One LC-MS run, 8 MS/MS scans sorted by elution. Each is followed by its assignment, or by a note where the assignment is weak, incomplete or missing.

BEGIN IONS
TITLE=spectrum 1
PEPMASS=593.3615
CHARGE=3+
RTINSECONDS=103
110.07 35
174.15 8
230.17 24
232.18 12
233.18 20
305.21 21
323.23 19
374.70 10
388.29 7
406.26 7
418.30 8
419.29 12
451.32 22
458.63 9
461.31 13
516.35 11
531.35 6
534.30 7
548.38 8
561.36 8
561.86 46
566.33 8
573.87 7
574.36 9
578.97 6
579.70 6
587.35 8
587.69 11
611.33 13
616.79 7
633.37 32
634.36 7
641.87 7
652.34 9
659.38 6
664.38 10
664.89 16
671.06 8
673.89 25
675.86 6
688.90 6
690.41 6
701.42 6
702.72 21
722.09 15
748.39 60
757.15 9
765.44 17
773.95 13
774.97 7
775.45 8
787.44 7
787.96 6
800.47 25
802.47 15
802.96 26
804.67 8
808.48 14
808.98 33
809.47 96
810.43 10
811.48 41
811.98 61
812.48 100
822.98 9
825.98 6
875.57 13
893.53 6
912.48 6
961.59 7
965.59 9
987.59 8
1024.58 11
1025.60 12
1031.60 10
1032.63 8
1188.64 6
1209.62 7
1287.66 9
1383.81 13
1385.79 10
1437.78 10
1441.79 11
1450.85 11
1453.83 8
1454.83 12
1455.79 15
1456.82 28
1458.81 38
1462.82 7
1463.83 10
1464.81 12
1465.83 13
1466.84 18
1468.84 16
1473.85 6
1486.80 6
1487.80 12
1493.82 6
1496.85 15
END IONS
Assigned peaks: 451.32 (y1 +K[TMTpro]), 659.38 (y6^2), 461.31 (b1 +[TMTpro]-R), 633.37 (b3 +GD), 748.39 (b4 +D), 374.70 (b4^2), 664.38 (b6^2 +FK[TMTpro]), 587.35 (prec-18^3), 587.69 (prec-17^3), 305.21 (whole tag)
Ranking:
- [TMTpro]-RGDDFK[TMTpro]K[TMTpro] (75%)
- something else (25%)

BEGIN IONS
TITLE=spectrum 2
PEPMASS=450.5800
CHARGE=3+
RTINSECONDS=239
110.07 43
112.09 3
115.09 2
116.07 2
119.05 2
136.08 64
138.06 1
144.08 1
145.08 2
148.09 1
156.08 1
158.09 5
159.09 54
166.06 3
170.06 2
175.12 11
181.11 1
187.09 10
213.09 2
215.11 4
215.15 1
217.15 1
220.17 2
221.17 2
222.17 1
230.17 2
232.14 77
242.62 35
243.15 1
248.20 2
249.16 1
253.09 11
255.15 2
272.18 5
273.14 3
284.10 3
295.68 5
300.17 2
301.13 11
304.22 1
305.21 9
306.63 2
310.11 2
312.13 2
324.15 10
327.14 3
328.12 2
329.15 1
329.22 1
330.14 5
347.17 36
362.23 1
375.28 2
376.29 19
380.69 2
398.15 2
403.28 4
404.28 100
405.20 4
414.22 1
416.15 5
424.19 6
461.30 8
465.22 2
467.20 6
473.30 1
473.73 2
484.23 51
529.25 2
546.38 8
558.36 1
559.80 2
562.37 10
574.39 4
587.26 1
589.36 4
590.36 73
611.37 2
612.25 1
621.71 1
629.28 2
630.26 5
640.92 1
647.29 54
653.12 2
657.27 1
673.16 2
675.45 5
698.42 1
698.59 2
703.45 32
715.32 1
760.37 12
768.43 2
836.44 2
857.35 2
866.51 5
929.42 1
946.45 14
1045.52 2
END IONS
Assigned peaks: 175.12 (y1 +R), 232.14 (y2 +G), 347.17 (y3 +D), 484.23 (y4 +H), 242.62 (y4^2), 647.29 (y5 +Y), 324.15 (y5^2), 760.37 (y6 +L), 380.69 (y6^2), 946.45 (y7 +W), 473.73 (y7^2), 404.28 (b1 +[TMTpro]-V), 590.36 (b2 +W), 703.45 (b3 +L), 866.51 (b4 +Y), 559.80 (b6^2 +HD), 158.09 (y1-17), 215.11 (y2-17), 329.15 (y3-18), 330.14 (y3-17), 467.20 (y4-17), 629.28 (y5-18), 630.26 (y5-17), 929.42 (y7-17), 465.22 (y7-17^2), 376.29 (a1), 562.37 (a2), 675.45 (a3), 253.09 (int HD), 272.18 (int WL-28), 273.14 (int YH-28), 300.17 (int WL), 301.13 (int YH), 310.11 (int HDG), 414.22 (int LYH), 416.15 (int YHD), 110.07 (immonium H), 112.09 (immonium R-17), 136.08 (immonium Y), 159.09 (immonium W), 305.21 (whole tag)
Ranking:
- [TMTpro]-VWLYHDGR (99%)

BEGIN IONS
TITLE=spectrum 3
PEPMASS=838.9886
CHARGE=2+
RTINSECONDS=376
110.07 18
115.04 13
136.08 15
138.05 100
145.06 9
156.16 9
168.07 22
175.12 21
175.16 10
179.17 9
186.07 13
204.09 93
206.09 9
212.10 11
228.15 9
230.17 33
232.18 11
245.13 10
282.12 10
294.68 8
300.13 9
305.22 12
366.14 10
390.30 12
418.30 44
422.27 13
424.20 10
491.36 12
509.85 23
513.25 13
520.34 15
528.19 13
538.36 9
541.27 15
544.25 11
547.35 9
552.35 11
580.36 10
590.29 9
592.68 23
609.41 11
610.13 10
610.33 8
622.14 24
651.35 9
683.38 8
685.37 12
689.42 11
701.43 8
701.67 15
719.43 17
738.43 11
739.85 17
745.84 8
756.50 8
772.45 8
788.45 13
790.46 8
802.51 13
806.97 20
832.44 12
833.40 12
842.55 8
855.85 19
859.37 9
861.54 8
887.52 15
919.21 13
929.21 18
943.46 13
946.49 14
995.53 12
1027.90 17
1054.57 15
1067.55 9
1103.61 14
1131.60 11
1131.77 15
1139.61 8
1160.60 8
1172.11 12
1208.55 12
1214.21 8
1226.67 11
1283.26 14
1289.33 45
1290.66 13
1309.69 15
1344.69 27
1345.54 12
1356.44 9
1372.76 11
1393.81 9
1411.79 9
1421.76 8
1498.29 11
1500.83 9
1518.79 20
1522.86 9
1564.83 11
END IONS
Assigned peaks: 538.36 (y2 +SK[TMTpro]), 701.43 (y3 +Y), 788.45 (y4 +S), 887.52 (y5 +V), 1103.61 (y7 +DT), 1160.60 (y8 +G), 418.30 (b1 +[TMTpro]-L), 689.42 (b4 +VGD), 790.46 (b5 +T), 1139.61 (b8 +VSY), 1226.67 (b9 +S), 520.34 (y2-18), 772.45 (b5-18), 390.30 (a1), 136.08 (immonium Y)
Ranking:
- [TMTpro]-LVGDTVSYSK[TMTpro] (90%)

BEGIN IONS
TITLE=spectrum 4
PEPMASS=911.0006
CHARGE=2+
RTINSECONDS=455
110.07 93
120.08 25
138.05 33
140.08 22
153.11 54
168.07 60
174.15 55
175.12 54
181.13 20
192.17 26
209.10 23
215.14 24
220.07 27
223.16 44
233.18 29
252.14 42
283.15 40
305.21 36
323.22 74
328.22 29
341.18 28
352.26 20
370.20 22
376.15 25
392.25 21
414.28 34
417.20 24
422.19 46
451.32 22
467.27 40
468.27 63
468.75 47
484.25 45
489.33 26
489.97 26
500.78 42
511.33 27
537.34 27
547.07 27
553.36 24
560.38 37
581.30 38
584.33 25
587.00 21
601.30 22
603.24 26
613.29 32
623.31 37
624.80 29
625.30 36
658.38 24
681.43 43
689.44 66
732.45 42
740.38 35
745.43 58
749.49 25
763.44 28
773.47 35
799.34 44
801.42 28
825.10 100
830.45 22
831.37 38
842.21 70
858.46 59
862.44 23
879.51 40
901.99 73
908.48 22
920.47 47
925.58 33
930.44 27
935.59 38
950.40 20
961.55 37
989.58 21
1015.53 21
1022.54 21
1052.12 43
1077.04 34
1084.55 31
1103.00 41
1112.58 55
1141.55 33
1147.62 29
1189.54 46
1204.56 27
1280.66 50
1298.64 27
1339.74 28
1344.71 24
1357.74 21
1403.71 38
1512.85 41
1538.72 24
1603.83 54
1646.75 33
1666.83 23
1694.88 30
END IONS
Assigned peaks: 175.12 (y1 +R), 1015.53 (y9), 1112.58 (y10 +P), 1403.71 (y13 +YGA), 1339.74 (b10), 553.36 (a2), 901.99 (prec-18^2), 110.07 (immonium H), 120.08 (immonium F), 305.21 (whole tag)
Ranking:
- [TMTpro]-IYGAPGVEFTGLHR (90%)

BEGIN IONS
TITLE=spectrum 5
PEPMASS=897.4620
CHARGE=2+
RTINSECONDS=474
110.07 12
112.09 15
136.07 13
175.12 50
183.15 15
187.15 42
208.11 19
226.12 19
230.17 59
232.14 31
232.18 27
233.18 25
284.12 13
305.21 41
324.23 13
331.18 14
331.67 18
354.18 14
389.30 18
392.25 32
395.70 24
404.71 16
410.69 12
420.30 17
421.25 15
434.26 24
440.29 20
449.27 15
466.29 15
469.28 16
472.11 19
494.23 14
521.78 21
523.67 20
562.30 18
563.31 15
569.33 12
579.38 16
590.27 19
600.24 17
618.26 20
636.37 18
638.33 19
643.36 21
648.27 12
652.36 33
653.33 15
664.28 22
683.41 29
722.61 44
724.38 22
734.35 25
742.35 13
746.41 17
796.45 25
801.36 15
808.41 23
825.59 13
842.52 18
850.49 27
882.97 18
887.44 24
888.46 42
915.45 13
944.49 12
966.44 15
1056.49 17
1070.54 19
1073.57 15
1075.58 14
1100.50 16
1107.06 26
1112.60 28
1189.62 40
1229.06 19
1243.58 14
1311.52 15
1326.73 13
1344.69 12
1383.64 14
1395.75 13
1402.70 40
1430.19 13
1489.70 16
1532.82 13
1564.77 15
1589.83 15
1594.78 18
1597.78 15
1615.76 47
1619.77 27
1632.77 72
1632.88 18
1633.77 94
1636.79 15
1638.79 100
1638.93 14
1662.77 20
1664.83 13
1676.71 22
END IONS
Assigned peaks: 175.12 (y1 +R), 232.14 (y2 +G), 724.38 (y6), 887.44 (y7 +Y), 392.25 (b1 +[TMTpro]-S), 449.27 (b2 +G), 808.41 (b6), 1070.54 (b8 +VY), 1619.77 (b13), 888.46 (prec-18^2), 112.09 (immonium R-17), 136.07 (immonium Y), 305.21 (whole tag)
Ranking:
- [TMTpro]-SGGSSQVYFMTLGR (90%)

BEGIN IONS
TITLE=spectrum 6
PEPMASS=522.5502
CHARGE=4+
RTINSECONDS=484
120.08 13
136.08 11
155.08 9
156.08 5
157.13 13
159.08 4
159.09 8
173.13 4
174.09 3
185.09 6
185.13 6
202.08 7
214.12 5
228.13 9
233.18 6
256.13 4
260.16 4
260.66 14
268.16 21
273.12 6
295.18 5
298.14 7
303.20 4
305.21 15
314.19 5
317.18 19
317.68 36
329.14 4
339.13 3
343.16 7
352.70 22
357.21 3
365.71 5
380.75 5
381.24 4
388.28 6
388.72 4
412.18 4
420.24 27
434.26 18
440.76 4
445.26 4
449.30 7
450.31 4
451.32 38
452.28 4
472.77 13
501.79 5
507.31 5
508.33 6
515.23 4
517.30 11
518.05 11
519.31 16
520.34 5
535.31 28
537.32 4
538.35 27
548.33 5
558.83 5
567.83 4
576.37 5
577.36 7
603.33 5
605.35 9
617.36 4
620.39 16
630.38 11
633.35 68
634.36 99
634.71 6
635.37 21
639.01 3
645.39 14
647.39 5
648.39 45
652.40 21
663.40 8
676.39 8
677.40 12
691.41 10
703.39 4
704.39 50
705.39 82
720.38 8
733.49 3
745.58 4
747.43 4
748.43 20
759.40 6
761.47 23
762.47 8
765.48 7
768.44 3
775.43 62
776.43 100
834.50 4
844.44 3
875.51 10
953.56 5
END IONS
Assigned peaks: 451.32 (y1 +K[TMTpro]), 538.35 (y2 +S), 652.40 (y3 +N), 765.48 (y4 +L), 953.56 (y6 +TS), 535.31 (b2 +[TMTpro]-ET), 648.39 (b3 +L), 761.47 (b4 +L), 875.51 (b5 +N), 520.34 (y2-18), 635.37 (y3-17), 834.50 (y5-18), 768.44 (y12-17^2), 517.30 (b2-18), 630.38 (b3-18), 507.31 (a2), 620.39 (a3), 518.05 (prec-18^4), 273.12 (int NSA), 305.21 (whole tag)
Ranking:
- [TMTpro]-ETLLNSATTSLNSK[TMTpro] (99%)

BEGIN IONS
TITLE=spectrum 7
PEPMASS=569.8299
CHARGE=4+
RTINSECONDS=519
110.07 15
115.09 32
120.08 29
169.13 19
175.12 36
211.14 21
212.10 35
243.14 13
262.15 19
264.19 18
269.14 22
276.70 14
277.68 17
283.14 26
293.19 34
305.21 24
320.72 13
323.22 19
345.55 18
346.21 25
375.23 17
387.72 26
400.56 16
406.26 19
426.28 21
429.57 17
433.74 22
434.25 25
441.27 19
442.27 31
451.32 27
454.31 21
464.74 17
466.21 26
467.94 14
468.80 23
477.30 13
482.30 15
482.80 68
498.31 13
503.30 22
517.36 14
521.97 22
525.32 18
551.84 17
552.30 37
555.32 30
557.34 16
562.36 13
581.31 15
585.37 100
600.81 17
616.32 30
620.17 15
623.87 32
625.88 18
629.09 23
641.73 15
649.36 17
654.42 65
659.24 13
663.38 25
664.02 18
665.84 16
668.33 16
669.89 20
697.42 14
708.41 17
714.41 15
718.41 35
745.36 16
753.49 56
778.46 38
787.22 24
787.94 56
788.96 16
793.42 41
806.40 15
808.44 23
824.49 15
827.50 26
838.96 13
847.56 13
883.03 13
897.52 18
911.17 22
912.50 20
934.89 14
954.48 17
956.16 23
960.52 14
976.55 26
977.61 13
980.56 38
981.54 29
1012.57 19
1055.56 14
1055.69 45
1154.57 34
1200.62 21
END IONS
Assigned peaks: 175.12 (y1 +R), 262.15 (y2 +S), 375.23 (y3 +L), 585.37 (y5 +PL), 293.19 (y5^2), 714.41 (y6 +E), 827.50 (y7 +L), 1012.57 (y9 +GQ), 442.27 (b1 +[TMTpro]-H), 654.42 (b3 +LV), 753.49 (b4 +V), 482.80 (b6^2 +PN), 623.87 (b9-18^2), 283.14 (int PNA), 110.07 (immonium H), 305.21 (whole tag)
Ranking:
- [TMTpro]-HLVVPNAQTGQLEPLLSR (99%)

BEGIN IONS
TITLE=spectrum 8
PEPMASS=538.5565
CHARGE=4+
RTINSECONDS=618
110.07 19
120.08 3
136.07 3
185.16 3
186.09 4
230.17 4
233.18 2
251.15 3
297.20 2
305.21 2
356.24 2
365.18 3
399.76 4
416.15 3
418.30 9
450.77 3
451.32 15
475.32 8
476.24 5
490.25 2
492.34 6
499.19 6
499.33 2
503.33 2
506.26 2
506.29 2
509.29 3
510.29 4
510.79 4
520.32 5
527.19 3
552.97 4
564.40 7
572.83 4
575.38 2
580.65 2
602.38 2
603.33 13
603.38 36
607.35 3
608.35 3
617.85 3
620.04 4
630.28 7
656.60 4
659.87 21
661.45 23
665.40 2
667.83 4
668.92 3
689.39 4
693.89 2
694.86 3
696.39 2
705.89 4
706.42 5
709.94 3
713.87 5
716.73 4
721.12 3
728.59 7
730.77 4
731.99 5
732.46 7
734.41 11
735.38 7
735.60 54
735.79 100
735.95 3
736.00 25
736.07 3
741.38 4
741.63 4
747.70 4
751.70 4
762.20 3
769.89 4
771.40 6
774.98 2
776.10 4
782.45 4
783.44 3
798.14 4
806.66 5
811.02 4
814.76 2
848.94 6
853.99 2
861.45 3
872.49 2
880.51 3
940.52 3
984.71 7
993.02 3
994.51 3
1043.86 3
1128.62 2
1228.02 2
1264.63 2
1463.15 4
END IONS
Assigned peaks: 451.32 (y1 +K[TMTpro]), 564.40 (y2 +L), 661.45 (y3 +P), 399.76 (y4^2 +H), 603.33 (y7^2 +EYD), 659.87 (y8^2 +L), 418.30 (b1 +[TMTpro]-L), 475.32 (b2 +G), 603.38 (b3 +Q), 734.41 (b4 +M), 575.38 (a3), 706.42 (a4), 416.15 (int YDH), 110.07 (immonium H), 136.07 (immonium Y), 305.21 (whole tag)
Ranking:
- [TMTpro]-LGQMVLEYDHPLK[TMTpro] (99%)

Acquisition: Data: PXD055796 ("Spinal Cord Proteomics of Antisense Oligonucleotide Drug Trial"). Source organism: Homo sapiens. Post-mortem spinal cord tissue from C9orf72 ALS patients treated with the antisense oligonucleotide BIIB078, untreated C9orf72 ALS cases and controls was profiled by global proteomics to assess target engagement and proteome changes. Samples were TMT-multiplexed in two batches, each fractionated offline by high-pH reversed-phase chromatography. Experimental condition: run type: fraction series; material: spinal cord tissue; extract: high-pH reversed-phase peptide fraction; fraction: 05. Protein digestion was performed with trypsin. MS2 spectra: HCD, acquired on Orbitrap Astral.